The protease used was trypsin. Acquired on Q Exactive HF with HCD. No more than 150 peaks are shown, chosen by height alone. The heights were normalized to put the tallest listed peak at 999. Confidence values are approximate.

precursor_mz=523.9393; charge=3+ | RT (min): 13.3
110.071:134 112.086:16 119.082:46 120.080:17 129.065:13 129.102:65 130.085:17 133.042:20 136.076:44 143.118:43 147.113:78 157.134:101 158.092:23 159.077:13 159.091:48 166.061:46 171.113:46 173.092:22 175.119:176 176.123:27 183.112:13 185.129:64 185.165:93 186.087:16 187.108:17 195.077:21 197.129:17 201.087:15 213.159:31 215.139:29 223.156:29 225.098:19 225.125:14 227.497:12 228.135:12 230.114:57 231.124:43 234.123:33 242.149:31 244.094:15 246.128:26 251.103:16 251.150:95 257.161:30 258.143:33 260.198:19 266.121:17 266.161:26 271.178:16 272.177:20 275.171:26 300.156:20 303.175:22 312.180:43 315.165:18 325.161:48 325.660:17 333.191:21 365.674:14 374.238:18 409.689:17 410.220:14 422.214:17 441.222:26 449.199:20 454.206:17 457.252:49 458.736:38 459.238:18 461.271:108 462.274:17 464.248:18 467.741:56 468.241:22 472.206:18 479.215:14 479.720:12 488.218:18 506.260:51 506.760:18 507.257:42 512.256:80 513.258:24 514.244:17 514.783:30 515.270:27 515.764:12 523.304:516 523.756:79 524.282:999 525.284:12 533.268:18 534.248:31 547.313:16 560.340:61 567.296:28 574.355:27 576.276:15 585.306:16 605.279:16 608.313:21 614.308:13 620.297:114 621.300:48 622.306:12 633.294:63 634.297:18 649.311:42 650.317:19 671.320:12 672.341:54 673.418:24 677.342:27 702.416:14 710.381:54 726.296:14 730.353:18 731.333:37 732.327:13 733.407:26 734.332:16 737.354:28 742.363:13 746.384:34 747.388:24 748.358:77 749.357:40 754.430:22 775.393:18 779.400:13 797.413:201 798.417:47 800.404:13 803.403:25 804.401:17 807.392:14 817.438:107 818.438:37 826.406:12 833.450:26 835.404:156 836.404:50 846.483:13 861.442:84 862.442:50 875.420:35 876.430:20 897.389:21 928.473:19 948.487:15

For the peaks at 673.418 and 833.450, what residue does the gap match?
Gap 160.032: cysteine (C) with carbamidomethylation, residue mass 160.031.

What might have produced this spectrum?
KHPSSAEC[Carbamidomethyl]LVSVQK
Match probability: 99%

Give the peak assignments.
110.07 (immonium H); 129.10 (y1-H2O); 130.09 (y1-NH3); 133.04 (immonium C(cam)); 147.11 (y1); 257.16 (y2-H2O); 258.14 (y2-NH3); 266.16 (b2); 275.17 (y2); 374.24 (y3); 449.20 (b8^2+); 461.27 (y4); 462.27 (y4 13C); 560.34 (y5); 608.31 (b6); 673.42 (y6); 737.35 (b7); 833.45 (y7); 897.39 (b8)

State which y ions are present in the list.
y1, y2, y3, y4, y5, y6 and y7.

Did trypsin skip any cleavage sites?
Total missed: 1 (after K1).

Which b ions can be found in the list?
b2, b6, b7 and b8.

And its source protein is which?
Nuclear mitotic apparatus protein 1 (NUMA1, A0ABI0P0E9), residues 73 to 86.